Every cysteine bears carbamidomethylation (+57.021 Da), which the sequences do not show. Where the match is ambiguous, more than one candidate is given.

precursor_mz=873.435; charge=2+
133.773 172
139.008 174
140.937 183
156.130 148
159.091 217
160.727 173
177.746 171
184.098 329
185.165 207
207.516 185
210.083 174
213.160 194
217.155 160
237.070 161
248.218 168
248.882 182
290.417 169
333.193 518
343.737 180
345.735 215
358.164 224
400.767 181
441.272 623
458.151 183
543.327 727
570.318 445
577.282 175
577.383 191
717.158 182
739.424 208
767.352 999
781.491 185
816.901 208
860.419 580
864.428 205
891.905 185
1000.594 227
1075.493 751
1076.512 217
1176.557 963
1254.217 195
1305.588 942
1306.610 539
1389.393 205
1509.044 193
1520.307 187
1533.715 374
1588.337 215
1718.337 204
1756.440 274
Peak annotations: {"y2": 333.19, "y4": 543.33, "y7": 860.42, "y9": 1075.49, "y10": 1176.56, "y11": 1305.59, "y12": 1533.72, "y12 2+": 767.35, "y13 2+": 816.90, "b2": 213.16, "b3": 441.27, "b4": 570.32, "a2": 185.17, "precursor-H2O 2+": 864.43, "K(succ)E internal": 358.16, "immonium W": 159.09}
Peptide candidates:
1. IVK(succ)ETSQSDDPIWK: high, 99%
Chemical formula: C77H120N18O28
Calculated monoisotopic mass: 1744.8519 Da
Share of listed intensity explained: 54%
Bond coverage: 8 of 13
Protein match: Assembly factor CBP4 (CBP4, P37267)
Observed mass: 1744.855 Da

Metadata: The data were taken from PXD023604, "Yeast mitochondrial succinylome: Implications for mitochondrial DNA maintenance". Sample organism: Saccharomyces cerevisiae. The study maps lysine succinylation of proteins in purified mitochondria of Saccharomyces cerevisiae. Mitoplasts from wild type and an LSC1 deletion strain (succinyl-CoA ligase subunit) were analysed in biological triplicates, with anti-succinyllysine enrichment and a protein background aliquot. Mitoplast proteins acetone-precipitated, reduced, alkylated, trypsin-digested, oxidised with H2O2, C18 SPE; 5% kept for protein background, 95% enriched with anti-succinyllysine antibody resin; LC-MS/MS on LTQ Orbitrap Elite. The sample: material: mitochondria (mitoplasts); genotype: wild type; extract: anti-succinyllysine enrichment. Proteins were cut into peptides with trypsin. Which instrument and fragmentation? LTQ Orbitrap Elite and HCD.